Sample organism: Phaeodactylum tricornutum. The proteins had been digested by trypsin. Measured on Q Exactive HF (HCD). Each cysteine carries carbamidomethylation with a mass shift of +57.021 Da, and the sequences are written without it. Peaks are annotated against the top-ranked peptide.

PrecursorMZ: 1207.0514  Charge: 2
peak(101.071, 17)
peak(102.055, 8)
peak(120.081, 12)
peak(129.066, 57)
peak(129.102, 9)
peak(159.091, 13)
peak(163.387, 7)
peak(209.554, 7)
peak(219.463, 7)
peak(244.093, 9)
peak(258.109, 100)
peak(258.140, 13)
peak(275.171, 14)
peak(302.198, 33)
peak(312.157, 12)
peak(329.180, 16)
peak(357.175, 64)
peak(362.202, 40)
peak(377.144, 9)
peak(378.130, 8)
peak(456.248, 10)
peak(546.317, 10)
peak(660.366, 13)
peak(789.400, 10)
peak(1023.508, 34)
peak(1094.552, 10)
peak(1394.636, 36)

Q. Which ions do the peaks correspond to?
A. 275.171 is y3 +GAK, 362.202 is y4 +S, 546.317 is y6 +AL, 660.366 is y7 +N, 789.400 is y8 +E, 1023.508 is y10 +SF, 1094.552 is y11 +A, 1394.636 is y14 +GNE, 129.066 is b2 +GA, 258.109 is b3 +E, 357.175 is b4 +V, 456.248 is b5 +V, 129.102 is y1-H2O, 258.140 is y3-NH3, 101.071 is a2, 329.180 is a4, 244.093 is internal NE, 378.130 is internal DFD, 102.055 is imm(E), 120.081 is imm(F), 159.091 is imm(W)

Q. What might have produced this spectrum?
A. {"GAEVVDFDWGNEASFENALSGAK": "99%"}

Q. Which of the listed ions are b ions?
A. b2, b3, b4 and b5.

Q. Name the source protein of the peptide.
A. NAD(P)-binding domain-containing protein (PTTT1_LOCUS31397, A0A8J9SAC1), residues 85 to 107.

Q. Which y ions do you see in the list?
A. y3, y4, y6, y7, y8, y10, y11 and y14.